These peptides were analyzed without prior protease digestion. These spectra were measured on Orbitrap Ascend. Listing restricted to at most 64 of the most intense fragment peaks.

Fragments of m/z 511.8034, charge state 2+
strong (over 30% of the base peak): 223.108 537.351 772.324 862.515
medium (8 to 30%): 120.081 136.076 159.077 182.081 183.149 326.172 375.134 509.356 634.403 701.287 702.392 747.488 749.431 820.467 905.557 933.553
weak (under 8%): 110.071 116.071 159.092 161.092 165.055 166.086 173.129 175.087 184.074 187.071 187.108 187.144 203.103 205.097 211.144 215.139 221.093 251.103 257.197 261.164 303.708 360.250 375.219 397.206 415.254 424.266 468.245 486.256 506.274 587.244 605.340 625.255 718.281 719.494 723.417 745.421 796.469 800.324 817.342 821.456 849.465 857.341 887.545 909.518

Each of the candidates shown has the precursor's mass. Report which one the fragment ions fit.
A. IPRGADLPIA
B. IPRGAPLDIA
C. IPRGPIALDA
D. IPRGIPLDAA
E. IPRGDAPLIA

Option D, IPRGIPLDAA. Matched b and y ions by option: 6 for A, 5 for B, 6 for C, 10 for D and 5 for E.

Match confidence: confident, 99%
Interpreted peaks: 161.092 y2; 183.149 a2; 211.144 b2; 326.172 int PLD; 397.206 int PLDA; 424.266 b4; 468.245 y5-H2O; 486.256 y5; 509.356 a5; 537.351 b5; 634.403 b6; 719.494 a7; 747.488 b7; 862.515 b8; 905.557 a9; 909.518 y9; 933.553 b9